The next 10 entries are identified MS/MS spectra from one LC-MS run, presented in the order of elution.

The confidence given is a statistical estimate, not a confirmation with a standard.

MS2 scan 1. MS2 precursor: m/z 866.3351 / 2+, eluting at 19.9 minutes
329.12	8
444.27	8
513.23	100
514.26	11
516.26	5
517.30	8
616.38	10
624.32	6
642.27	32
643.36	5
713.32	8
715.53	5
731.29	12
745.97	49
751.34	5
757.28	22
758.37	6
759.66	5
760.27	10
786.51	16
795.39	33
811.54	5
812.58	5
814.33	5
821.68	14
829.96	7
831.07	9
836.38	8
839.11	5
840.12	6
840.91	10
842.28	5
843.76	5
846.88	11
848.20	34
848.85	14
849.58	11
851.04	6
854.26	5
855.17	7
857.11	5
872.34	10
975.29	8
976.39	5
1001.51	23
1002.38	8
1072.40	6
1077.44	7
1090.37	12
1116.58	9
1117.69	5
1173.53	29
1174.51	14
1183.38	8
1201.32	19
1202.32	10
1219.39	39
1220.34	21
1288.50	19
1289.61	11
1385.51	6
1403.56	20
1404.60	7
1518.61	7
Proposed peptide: AAADDDGDEDDEPSGPR (almost certain, 99%)
Fragment ions:
ion	m/z
y5	513.23
y6 +E	642.27
y7 +D	757.28
y8 +D	872.34
y9 +E	1001.51
y10 +D	1116.58
y11 +G	1173.53
y12 +D	1288.50
y13 +D	1403.56
y14 +D	1518.61
y14++	760.27
y15++ +A	795.39
y16++ +A	831.07
b5	444.27
b7 +DG	616.38
b8 +D	731.29
b10 +ED	975.29
b11 +D	1090.37
b12 +E	1219.39
y6-H2O	624.32
y15-H2O++	786.51
b8-H2O	713.32
b9-H2O	842.28
b11-H2O	1072.40
b12-H2O	1201.32
y5 iso1	514.26
y6 iso1	643.36
y7 iso1	758.37
b10 iso1	976.39
y9 iso1	1002.38
y10 iso1	1117.69
y11 iso1	1174.51
b12-H2O iso1	1202.32
b12 iso1	1220.34
y12 iso1	1289.61
y13 iso1	1404.60

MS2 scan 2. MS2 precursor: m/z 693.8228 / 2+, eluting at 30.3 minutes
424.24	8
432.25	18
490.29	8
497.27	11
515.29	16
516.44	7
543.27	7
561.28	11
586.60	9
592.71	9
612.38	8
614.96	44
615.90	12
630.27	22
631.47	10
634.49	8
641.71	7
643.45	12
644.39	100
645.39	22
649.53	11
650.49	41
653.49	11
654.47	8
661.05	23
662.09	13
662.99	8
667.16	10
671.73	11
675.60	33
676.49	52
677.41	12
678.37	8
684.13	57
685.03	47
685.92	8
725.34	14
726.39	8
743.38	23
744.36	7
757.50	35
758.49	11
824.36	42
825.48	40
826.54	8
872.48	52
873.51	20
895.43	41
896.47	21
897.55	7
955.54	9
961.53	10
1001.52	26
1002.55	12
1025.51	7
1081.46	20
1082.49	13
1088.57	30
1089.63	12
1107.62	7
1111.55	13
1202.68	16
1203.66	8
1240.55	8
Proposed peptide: SPNSEDLPDGVEK (almost certain, 99%)
Fragment ions:
ion	m/z
y4	432.25
y6 +PD	644.39
y7 +L	757.50
y8 +D	872.48
y9 +E	1001.52
y10 +S	1088.57
y11 +N	1202.68
y12++ +P	650.49
b5	515.29
b6 +D	630.27
b7 +L	743.38
b9 +PD	955.54
b11 +GV	1111.55
b12 +E	1240.55
b5-H2O	497.27
b7-H2O	725.34
b5 iso1	516.44
y6 iso1	645.39
b7 iso1	744.36
y7 iso1	758.49
y8 iso1	873.51
y9 iso1	1002.55
y10 iso1	1089.63
y11 iso1	1203.66

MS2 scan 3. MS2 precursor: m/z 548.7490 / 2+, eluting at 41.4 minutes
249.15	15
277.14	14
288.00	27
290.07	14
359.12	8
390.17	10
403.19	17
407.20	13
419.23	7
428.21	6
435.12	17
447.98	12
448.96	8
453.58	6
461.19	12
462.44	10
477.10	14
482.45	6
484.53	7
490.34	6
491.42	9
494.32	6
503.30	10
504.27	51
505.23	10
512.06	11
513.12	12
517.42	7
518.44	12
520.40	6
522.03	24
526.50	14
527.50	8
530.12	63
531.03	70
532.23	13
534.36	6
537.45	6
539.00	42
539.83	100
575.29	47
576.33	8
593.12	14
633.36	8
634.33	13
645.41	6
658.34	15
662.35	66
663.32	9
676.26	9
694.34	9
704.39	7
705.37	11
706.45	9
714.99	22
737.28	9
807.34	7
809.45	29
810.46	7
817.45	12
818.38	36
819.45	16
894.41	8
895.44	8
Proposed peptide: DGDFSATLDR (almost certain, 99%)
Fragment ions:
ion	m/z
y2 +DR	290.07
y3 +L	403.19
y4 +T	504.27
y5 +A	575.29
y6 +S	662.35
y7 +F	809.45
y9++ +GD	491.42
b3 +DGD	288.00
b4 +F	435.12
b6 +SA	593.12
b7 +T	694.34
b8 +L	807.34
y6-NH3	645.41
b7-H2O	676.26
a4	407.20
p-H2O++	539.83
y4 iso1	505.23
y5 iso1	576.33
y6 iso1	663.32
y7 iso1	810.46

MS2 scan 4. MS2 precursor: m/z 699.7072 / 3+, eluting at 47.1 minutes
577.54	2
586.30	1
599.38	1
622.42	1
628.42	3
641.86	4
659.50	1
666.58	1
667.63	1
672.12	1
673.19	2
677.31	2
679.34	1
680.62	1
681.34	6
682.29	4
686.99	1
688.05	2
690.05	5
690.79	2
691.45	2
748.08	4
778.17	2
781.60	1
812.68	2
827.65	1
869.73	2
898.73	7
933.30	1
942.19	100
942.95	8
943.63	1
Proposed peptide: TISGDELVESGEVPKPNVVK (highly likely, 90%)
Fragment ions:
ion	m/z
y12++	641.86
y13++ +V	691.45
y14++ +L	748.08
y15++ +E	812.68
y17++ +GD	898.73
y18++ +S	942.19

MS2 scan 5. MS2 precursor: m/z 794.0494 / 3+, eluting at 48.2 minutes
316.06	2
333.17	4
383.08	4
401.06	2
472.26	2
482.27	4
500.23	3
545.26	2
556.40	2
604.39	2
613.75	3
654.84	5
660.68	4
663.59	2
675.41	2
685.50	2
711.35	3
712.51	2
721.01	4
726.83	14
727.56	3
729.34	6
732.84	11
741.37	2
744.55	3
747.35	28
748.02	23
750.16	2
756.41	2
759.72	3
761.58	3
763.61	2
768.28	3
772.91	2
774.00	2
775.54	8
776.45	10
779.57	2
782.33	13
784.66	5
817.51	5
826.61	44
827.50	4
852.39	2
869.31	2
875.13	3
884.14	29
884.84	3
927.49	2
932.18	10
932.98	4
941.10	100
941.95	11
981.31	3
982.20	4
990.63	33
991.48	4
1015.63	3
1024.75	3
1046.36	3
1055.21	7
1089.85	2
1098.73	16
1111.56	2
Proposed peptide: LASEVNDGTPAVDALADHGVDTGR (almost certain, 99%)
Fragment ions:
ion	m/z
y3 +TGR	333.17
y6 +GVD	604.39
y7 +H	741.37
y9 +AD	927.49
y11 +AL	1111.56
y12++ +D	613.75
y15++ +PAV	747.35
y17++ +GT	826.61
y18++ +D	884.14
y19++ +N	941.10
y20++ +V	990.63
y22++ +SE	1098.73
y22+++	732.84
b5	500.23
b7 +ND	729.34
y19-H2O++	932.18
b5-H2O	482.27
b7-H2O	711.35

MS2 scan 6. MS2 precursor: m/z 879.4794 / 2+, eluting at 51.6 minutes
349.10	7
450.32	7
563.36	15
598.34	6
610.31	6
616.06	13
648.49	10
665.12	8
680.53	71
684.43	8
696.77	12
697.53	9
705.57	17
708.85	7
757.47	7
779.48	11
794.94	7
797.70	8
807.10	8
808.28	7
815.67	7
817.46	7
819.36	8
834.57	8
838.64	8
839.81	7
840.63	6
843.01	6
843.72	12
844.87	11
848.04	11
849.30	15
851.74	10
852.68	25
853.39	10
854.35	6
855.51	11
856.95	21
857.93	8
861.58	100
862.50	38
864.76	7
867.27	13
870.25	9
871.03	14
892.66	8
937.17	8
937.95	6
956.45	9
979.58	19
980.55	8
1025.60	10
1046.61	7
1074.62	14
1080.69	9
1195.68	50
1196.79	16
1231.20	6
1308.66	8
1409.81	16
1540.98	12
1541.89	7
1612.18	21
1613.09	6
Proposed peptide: AVLDERPVVTDITMAK (almost certain, 99%)
Fragment ions:
ion	m/z
y3 +MAK	349.10
y4 +T	450.32
y5 +I	563.36
y7 +TD	779.48
y10 +PVV	1074.62
y11++ +R	616.06
y12++ +E	680.53
b6	684.43
b9 +PVV	979.58
b10 +T	1080.69
b11 +D	1195.68
b11++	598.34
b12 +I	1308.66
b13 +T	1409.81
b13++	705.57
b14 +M	1540.98
b9 iso1	980.55
b11 iso1	1196.79
b14 iso1	1541.89

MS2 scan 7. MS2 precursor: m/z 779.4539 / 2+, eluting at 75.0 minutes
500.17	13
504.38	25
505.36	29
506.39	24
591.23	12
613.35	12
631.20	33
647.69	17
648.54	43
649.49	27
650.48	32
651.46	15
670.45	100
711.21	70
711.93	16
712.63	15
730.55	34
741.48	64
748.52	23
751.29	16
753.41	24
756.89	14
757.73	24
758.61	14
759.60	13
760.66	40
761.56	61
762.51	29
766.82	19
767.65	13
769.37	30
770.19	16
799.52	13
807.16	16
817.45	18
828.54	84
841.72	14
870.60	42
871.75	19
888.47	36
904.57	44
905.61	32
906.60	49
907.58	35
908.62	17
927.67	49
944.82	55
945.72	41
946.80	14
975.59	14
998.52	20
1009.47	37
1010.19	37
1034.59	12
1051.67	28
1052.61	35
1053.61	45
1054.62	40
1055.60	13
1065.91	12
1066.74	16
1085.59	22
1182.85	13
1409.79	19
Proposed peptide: LFVLSAVSAPDGLLR (almost certain, 99%)
Fragment ions:
ion	m/z
y6	670.45
y7 +A	741.48
y8 +S	828.54
y9 +V	927.67
y10 +A	998.52
y11 +S	1085.59
b7	730.55
b8 +S	817.45
b9 +A	888.47
b6-H2O	613.35
b8-H2O	799.52
b9-H2O	870.60
b9-H2O iso1	871.75

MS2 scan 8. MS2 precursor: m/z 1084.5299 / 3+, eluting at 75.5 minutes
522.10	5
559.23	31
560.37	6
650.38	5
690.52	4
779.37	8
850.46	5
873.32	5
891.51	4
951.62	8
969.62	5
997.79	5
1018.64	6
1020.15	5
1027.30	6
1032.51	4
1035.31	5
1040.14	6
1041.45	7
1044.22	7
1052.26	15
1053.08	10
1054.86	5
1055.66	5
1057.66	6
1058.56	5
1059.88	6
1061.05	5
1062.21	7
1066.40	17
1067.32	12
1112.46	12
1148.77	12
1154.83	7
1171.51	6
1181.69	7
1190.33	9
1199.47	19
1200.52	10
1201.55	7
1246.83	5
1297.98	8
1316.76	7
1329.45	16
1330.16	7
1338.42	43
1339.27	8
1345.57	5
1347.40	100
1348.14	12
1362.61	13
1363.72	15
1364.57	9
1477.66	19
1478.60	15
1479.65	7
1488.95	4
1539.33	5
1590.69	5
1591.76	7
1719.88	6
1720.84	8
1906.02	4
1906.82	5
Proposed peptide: DSHPDLTGGTAEEALESTGIVLNANTVPGETR (highly likely, 90%)
Fragment ions:
ion	m/z
y5	559.23
y8 +NTV	873.32
y11 +LNA	1171.51
b11	1052.26
b24++	1190.33
b27++ +NTV	1347.40
b30++ +PGE	1488.95
b31++ +T	1539.33
b14-H2O	1363.72
b15-NH3	1477.66
b27-H2O++	1338.42
y5 iso1	560.37
b11 iso1	1053.08
b14-H2O iso1	1364.57
b15-NH3 iso1	1478.60

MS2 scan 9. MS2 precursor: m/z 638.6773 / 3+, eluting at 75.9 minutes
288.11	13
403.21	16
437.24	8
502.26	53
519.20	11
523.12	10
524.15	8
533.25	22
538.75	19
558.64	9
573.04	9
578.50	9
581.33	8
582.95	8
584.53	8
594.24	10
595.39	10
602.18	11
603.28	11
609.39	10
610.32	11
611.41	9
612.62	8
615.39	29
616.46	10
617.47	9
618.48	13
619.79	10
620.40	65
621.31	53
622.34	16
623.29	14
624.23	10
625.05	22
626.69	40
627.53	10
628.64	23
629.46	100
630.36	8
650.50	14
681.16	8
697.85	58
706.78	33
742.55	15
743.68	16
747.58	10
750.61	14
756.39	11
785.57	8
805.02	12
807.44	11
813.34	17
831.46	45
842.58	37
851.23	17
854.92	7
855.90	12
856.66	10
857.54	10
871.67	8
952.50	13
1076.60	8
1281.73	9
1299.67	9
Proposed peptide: VLAENAGLDSIDTLVDLR (highly likely, 90%)
Fragment ions:
ion	m/z
y2 +LR	288.11
y3 +D	403.21
y4 +V	502.26
y5 +L	615.39
y7 +DT	831.46
b13	1299.67
b13++	650.50
b14++ +L	706.78
b15++ +V	756.39
y14-H2O++	742.55
y16-H2O++	842.58
b6-NH3	581.33
b10-H2O	952.50
b11-H2O++	533.25
b14-H2O++	697.85
b15-H2O++	747.58
b16-H2O++	805.02
y5 iso1	616.46

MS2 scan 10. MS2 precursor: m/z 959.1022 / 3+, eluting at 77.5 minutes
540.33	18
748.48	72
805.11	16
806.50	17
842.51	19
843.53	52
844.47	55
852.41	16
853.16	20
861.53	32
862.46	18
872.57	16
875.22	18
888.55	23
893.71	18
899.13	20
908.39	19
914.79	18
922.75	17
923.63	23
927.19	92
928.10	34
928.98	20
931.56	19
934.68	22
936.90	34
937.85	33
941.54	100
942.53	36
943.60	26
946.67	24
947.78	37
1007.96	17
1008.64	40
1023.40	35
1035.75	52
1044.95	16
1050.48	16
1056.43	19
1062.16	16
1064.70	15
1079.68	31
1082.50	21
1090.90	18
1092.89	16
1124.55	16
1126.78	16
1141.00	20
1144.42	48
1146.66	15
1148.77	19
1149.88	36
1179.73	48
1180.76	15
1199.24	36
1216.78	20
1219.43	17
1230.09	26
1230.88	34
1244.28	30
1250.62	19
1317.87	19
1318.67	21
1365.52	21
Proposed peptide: DEAYVDIEM[Oxidation]ANWEDVAM[Oxidation]LPVYNQK (highly likely, 90%)
Fragment ions:
ion	m/z
y6	748.48
y7 +L	861.53
y8 +M[Oxidation]	1008.64
y9 +A	1079.68
y9++	540.33
y13++	805.11
y17++	1035.75
y19++ +DI	1149.88
y20++ +V	1199.24
b7	806.50
b9 +EM[Oxidation]	1082.50
b15++	899.13
b16++ +A	934.68
b17++ +M[Oxidation]	1007.96
b18++ +L	1064.70
b21++ +PVY	1244.28
b23++ +NQ	1365.52
y7-H2O	843.53
b11-NH3	1250.62
y7 iso1	862.46

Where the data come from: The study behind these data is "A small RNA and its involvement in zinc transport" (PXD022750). Species of origin: Haloferax volcanii. Recorded for this sample: strain: H66; genotype: wild type; material: cells; extract: cytosolic fraction; medium: Hv-Ca medium with uracil; time: exponential phase (OD650 0.6-0.74). Enzyme: trypsin. Spectra were acquired by CID fragmentation; the instrument was LTQ Orbitrap Velos. Low-resolution MS/MS; allow 0.5 m/z on fragment masses.